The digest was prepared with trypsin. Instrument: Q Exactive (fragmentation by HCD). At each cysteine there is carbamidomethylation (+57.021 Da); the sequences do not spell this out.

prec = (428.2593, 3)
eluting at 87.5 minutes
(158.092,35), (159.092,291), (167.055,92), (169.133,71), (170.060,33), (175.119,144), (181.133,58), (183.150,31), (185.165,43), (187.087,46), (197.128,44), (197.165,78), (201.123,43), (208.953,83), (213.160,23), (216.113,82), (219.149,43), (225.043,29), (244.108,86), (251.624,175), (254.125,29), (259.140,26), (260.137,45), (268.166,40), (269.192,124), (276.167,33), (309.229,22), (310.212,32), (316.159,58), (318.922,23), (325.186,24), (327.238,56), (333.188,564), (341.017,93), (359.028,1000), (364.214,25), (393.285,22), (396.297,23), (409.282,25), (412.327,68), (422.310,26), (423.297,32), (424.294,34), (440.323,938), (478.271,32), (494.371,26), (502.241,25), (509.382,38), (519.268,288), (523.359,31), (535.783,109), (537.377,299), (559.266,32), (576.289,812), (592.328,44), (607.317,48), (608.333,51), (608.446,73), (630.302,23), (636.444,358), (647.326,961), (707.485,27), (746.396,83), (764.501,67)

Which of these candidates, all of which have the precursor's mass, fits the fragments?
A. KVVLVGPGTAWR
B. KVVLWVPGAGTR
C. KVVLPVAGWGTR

Best fit: C

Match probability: 0.99
Fragment matches: 175.119 y1 | 276.167 y2 | 333.188 y3 | 519.268 y4 | 260.137 y4^2+ | 576.289 y5 | 647.326 y6 | 746.396 y7 | 327.238 b3 | 440.323 b4 | 537.377 b5 | 269.192 b5^2+ | 636.444 b6 | 707.485 b7 | 764.501 b8 | 158.092 y1-17 | 259.140 y2-17 | 316.159 y3-17 | 502.241 y4-17 | 251.624 y4-17^2+ | 559.266 y5-17 | 630.302 y6-17 | 309.229 b3-18 | 310.212 b3-17 | 422.310 b4-18 | 423.297 b4-17 | 412.327 a4 | 509.382 a5 | 608.446 a6 | 169.133 internal-PV-28 | 185.165 internal-VL-28 | 197.128 internal-PV | 213.160 internal-VL | 216.113 internal-GW-28 | 244.108 internal-GW | 268.166 internal-PVA | 325.186 internal-PVAG | 409.282 internal-VVLP | 159.092 immonium W